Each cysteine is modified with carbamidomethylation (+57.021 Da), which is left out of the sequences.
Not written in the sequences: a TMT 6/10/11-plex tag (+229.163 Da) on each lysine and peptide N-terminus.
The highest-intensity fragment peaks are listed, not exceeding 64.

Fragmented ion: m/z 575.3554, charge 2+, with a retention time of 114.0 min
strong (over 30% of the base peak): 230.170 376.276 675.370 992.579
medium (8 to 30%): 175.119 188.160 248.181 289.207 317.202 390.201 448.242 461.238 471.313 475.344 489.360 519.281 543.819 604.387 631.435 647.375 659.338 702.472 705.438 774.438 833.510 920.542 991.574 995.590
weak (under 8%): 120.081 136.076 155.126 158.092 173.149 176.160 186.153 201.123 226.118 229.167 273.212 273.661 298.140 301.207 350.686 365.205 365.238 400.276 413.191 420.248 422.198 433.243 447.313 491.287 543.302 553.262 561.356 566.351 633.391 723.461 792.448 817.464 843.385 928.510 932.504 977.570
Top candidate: SMAGVVK [0.98]
Calculated mass: 1148.6993 Da; Backbone bonds with an ion: 5 of 6; Protein's organism: Homo sapiens; Observed mass: 1148.696 Da
Peak annotations:
m/z 230.170: intact tag
m/z 289.207: a1
m/z 317.202: b1
m/z 376.276: y1
m/z 420.248: a2
m/z 448.242: b2
m/z 475.344: y2
m/z 491.287: a3
m/z 519.281: b3
m/z 566.351: prec-H2O++
m/z 631.435: y4
m/z 647.375: a5
m/z 675.370: b5
m/z 702.472: y5
m/z 774.438: b6
m/z 833.510: y6

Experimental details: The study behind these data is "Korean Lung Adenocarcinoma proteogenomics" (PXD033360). Organism: Homo sapiens. Conditions of this sample: material: lung tissue; clinical group: never-smoker lung adenocarcinoma without EGFR or ALK alteration; extract: tryptic peptides, high-pH reversed-phase fraction, global proteome; fraction: 16. Cleavage enzyme: trypsin. Spectra were recorded on Q Exactive using HCD fragmentation.